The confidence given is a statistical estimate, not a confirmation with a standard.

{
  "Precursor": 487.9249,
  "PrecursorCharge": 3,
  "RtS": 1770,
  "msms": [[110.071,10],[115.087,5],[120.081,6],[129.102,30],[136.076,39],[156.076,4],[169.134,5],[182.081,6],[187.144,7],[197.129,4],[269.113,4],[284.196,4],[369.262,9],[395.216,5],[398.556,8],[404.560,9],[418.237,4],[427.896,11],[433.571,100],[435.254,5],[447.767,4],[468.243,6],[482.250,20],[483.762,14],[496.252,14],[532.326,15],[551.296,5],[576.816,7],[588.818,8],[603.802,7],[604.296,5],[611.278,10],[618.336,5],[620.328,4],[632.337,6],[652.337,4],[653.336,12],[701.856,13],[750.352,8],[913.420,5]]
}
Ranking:
1. RVLYYRDARSY - 0.99
PTMs: none | Monoisotopic mass: 1460.7524 Da | Precursor mass error: +0.3 ppm | Backbone bonds with an ion: 8 of 10 | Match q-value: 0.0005 | Source protein: Proteasome subunit beta type-4 (PSMB4, P28070) | Position in protein: 219-229 | Organism: Homo sapiens | Precursor neutral mass: 1460.753 Da
Ion assignments:
- immonium Y, 136.08
- precursor-17^3+, 482.25
- b4, 532.33
- y4, 496.25
- b7^2+, 483.76
- y10^2+, 653.34
- y5, 611.28
- b3, 369.26
- b9-17^2+, 588.82
- y6-17, 750.35
- y9^2+, 603.80
- b10-17^2+, 632.34
- y1, 182.08
- b2-17^2+, 120.08
- y7-17, 913.42
- y2, 269.11

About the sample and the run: The study covers Escherichia coli and Homo sapiens. Conditions of this sample: strain: A549; material: cells. The peptides under study were measured in the absence of a protease digestion step. Note that the data were acquired on Orbitrap Exploris 480 with HCD fragmentation.